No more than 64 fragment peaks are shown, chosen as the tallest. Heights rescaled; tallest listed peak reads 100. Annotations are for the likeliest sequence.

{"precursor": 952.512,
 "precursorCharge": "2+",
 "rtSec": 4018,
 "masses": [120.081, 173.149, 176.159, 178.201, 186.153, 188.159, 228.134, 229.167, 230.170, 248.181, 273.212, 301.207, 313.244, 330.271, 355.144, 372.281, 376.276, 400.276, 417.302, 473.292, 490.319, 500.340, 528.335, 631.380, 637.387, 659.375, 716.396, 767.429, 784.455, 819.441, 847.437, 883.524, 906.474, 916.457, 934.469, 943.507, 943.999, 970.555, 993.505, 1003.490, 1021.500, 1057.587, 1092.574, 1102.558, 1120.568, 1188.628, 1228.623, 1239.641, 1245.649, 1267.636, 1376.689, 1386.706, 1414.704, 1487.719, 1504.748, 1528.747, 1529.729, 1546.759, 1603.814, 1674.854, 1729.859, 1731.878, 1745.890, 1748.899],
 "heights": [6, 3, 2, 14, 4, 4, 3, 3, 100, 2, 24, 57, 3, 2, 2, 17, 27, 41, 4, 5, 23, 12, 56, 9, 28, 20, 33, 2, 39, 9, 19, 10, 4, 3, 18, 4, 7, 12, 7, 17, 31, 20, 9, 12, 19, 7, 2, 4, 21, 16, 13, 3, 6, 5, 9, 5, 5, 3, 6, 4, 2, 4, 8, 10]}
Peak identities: 120.081 is immonium F; 228.134 is int(VQ); 230.170 is cleaved tag; 273.212 is a1; 301.207 is b1; 372.281 is a2; 376.276 is y1; 400.276 is b2; 473.292 is y2-NH3; 490.319 is y2; 500.340 is a3; 528.335 is b3; 631.380 is a4; 637.387 is y3; 659.375 is b4; 716.396 is b5; 767.429 is y4-NH3; 784.455 is y4; 819.441 is a6; 847.437 is b6; 883.524 is y5; 906.474 is a7; 916.457 is b7-H2O; 934.469 is b7; 943.507 is parent-H2O++; 943.999 is parent-NH3++; 970.555 is y6; 993.505 is a8; 1003.490 is b8-H2O; 1021.500 is b8; 1057.587 is y7; 1092.574 is a9; 1102.558 is b9-H2O; 1120.568 is b9; 1188.628 is y8; 1228.623 is y9-NH3; 1239.641 is a10; 1245.649 is y9; 1267.636 is b10; 1376.689 is y10; 1386.706 is a11; 1414.704 is b11; 1487.719 is y11-NH3; 1504.748 is y11; 1528.747 is b12; 1603.814 is y12
Hits:
* (tmt)-AVQMGMSSVFFNK(tmt) | high, 99%
Molecular formula: C80[13C]8H140N18[15N]2O22S2
Monoisotopic mass: 1903.0102 Da
Explained intensity: 91%
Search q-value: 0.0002
Protein: Cytosolic 10-formyltetrahydrofolate dehydrogenase (Aldh1l1, Q8R0Y6)
Observed mass: 1903.009 Da

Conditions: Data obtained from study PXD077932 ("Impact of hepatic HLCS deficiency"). The origin of the sample is Mus musculus. Conditions of this sample: run type: fraction series; material: liver; genotype: Hlcs floxed; time: 24 h fasted; tmt mix: eGFP-injected control and iCre-injected Hlcs liver knockout; fraction: 12. Protease used: trypsin. Setup: Orbitrap Fusion Lumos, HCD.